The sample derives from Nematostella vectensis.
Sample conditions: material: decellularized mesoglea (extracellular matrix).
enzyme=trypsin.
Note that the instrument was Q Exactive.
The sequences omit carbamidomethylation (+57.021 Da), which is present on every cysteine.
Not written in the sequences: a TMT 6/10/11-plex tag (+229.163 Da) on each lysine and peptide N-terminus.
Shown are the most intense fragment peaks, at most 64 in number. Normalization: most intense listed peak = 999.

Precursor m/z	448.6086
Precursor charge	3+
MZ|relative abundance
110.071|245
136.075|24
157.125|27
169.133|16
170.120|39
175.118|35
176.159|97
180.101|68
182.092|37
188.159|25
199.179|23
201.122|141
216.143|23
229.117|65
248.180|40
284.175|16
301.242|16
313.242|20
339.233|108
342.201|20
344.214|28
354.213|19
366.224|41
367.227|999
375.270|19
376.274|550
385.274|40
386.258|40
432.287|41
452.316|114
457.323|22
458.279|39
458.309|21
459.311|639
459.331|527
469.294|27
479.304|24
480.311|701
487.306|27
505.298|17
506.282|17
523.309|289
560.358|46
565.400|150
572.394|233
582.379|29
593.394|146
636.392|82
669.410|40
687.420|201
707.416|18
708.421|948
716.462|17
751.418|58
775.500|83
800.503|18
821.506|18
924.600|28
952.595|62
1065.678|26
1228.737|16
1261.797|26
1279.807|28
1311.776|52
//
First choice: HLLDLM(ox)K - confident
Calculated monoisotopic mass: 1342.8048 Da | Species: Nematostella vectensis | Neutral mass: 1342.804 Da
What each peak is: immonium H = 110.07 | int(LD-CO) = 201.12 | int(LD) = 229.12 | a1 = 339.23 | int(LLD) = 342.20 | b1 = 367.23 | y1 = 376.27 | a2 = 452.32 | y2-CH4SO = 459.31 | b2 = 480.31 | y2-H2O = 505.30 | y2-NH3 = 506.28 | y2 = 523.31 | a3 = 565.40 | y3-CH4SO = 572.39 | b3 = 593.39 | y3 = 636.39 | y4-CH4SO = 687.42 | b4 = 708.42 | y4 = 751.42 | y5-CH4SO = 800.50 | b5 = 821.51